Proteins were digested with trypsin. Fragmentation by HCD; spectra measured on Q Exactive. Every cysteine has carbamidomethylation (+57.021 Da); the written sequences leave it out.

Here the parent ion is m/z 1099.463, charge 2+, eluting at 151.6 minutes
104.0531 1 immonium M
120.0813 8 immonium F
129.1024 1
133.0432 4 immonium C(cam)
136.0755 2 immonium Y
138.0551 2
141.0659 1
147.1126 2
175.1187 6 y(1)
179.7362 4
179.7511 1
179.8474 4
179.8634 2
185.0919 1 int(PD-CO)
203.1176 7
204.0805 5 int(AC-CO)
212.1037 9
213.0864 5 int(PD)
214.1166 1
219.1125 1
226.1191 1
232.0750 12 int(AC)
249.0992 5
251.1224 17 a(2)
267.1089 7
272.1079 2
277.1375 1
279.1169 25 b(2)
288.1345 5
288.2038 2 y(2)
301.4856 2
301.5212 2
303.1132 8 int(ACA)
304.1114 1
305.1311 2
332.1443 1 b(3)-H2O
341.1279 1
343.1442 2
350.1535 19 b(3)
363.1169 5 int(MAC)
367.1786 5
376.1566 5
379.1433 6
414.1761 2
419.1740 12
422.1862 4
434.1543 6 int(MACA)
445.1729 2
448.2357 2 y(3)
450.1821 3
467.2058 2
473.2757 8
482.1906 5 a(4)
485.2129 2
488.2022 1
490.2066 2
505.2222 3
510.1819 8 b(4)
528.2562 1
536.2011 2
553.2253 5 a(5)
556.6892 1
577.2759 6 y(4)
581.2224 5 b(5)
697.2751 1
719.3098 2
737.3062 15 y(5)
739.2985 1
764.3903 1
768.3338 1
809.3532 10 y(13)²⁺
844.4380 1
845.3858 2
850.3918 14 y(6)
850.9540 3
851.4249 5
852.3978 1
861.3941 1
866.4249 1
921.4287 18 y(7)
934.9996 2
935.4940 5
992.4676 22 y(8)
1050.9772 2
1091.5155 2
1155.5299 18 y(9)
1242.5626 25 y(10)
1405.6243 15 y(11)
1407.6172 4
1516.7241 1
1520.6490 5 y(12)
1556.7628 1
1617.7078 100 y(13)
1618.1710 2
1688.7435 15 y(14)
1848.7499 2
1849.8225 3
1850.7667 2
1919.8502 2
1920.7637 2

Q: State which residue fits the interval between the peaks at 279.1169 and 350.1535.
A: Measured gap 71.0366 versus residue mass 71.0371: a match to alanine (A).

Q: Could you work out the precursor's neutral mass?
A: 2196.911 Da, calculated as (m/z − 1.00728) × 2.

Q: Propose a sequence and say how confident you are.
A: FMACAPDYSYAALCECLR
Probability: 0.99
Not ruled out: none close

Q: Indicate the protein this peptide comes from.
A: NudC domain-containing protein 1 (NUDCD1, A0A8V0XVA3, Gallus gallus), residues 604 to 621.

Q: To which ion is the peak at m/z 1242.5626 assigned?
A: m/z: 1242.5626 | Ion: y(10) | Description: the last 10 residues (SYAALCECLR), charge 1+